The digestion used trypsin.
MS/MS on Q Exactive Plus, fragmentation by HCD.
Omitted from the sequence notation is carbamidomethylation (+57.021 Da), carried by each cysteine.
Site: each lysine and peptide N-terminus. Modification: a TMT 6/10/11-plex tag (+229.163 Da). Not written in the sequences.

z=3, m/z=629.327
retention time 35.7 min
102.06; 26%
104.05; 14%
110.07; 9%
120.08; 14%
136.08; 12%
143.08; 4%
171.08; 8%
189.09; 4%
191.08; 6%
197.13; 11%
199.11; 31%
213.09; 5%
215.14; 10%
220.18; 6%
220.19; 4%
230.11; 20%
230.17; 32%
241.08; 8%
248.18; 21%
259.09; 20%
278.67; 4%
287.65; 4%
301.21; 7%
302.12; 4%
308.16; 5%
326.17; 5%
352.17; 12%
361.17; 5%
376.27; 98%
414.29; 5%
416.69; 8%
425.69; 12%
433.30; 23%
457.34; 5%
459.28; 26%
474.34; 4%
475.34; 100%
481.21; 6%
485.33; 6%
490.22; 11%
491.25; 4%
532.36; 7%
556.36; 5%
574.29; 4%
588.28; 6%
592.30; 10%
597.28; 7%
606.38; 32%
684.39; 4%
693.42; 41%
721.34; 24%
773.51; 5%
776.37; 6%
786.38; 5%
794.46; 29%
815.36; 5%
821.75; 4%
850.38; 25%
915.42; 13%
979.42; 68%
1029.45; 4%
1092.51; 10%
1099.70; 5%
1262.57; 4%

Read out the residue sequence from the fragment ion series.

The precursor sits at m/z 629.327 with charge 3+, so the neutral mass is 1884.959 Da.

y ions, from the C-terminus, starting at water plus a proton (19.018):
y1 376.27: +357.25 = K(+229.16)
y2 475.34: +99.07 = V
y3 606.38: +131.04 = M
y4 693.42: +87.04 = S
y5 794.46: +101.04 = T
Between the last y ion and the whole peptide (MH+): 1091.51 = a gap of unknown composition

b series, N-terminal end first, starting from the mass of a proton (1.007):
b2 491.25: +490.24 = perhaps C(+57.02) + T, or M(+15.99) + N, after taking off the terminal +229.16 (order unknown)
b3 592.30: +101.05 = T
b4 721.34: +129.04 = E
b5 850.38: +129.04 = E
b6 979.42: +129.04 = E
b7 1092.51: +113.09 = L/I

Putting the steps together: [gap 490.24]TEEELTSMVK. This is not a full sequence. Leu and Ile weigh the same, so both are written L.

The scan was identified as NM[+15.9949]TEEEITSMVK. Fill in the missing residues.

- [+229.1629]-NM[+15.9949]: calculated 490.241, observed 490.24
Its calculated mass is 1884.958 Da, and the precursor gives 1884.959.

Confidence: 99%
Peak assignments:
102.06  immonium E
104.05  immonium M
171.08  int(TS-H2O)
189.09  int(TS)
197.13  int(IT-H2O)
215.14  int(IT)
230.17  tag ion
241.08  int(EE-H2O)
259.09  int(EE)
376.27  y1
475.34  y2
491.25  b2
574.29  b3-H2O
592.30  b3
606.38  y3
693.42  y4
721.34  b4
786.38  b5-CH4SO
794.46  y5
850.38  b5
915.42  b6-CH4SO
979.42  b6
1092.51  b7
1262.57  b9-H2O
Probably co-isolated: AIAAGIVGK/2 at m/z 629.42, with b2 414.29, y2 433.30, b3 485.33, y3 532.36, b4 556.36, y6 773.51